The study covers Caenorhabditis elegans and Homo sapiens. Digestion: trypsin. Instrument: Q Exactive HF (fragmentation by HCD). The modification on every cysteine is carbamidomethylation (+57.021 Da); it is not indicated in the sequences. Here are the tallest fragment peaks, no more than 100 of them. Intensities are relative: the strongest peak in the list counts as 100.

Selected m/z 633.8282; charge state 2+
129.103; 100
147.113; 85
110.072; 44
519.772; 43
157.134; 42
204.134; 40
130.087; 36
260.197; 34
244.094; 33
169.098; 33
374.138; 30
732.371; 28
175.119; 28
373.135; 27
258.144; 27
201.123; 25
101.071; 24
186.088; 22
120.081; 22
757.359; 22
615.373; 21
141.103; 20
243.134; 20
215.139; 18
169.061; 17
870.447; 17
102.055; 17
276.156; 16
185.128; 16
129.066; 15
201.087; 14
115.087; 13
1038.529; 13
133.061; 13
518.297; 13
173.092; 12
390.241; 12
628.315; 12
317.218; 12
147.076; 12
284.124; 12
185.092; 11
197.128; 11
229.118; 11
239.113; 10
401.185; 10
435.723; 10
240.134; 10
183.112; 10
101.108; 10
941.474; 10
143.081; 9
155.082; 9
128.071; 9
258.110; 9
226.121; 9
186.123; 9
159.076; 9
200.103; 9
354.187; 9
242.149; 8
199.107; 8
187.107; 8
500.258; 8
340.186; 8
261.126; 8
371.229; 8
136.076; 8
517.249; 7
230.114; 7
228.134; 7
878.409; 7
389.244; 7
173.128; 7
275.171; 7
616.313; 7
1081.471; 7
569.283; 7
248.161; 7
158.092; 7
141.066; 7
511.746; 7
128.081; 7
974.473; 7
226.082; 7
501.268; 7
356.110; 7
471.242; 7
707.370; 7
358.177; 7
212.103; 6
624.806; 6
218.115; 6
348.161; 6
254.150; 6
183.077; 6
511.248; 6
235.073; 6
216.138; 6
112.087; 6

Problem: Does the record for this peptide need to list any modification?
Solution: No modification to report.

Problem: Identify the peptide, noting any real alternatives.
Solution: IDPAIEQHTSR, probability 99%

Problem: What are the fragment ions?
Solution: 101.07 immonium Q; 102.06 immonium E; 110.07 immonium H; 112.09 immonium R-NH3; 158.09 y1-NH3; 175.12 y1; 201.12 a2; 229.12 b2; 435.72 y7++; 471.24 y8++; 500.26 y4; 511.25 y9-NH3++; 511.75 y9-NH3++ iso1; 519.77 y9++; 628.32 y5; 757.36 y6; 870.45 y7; 941.47 y8; 1038.53 y9

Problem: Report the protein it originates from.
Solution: Trehalase (tre-3, F5GUD3, Caenorhabditis elegans), residues 150 to 160.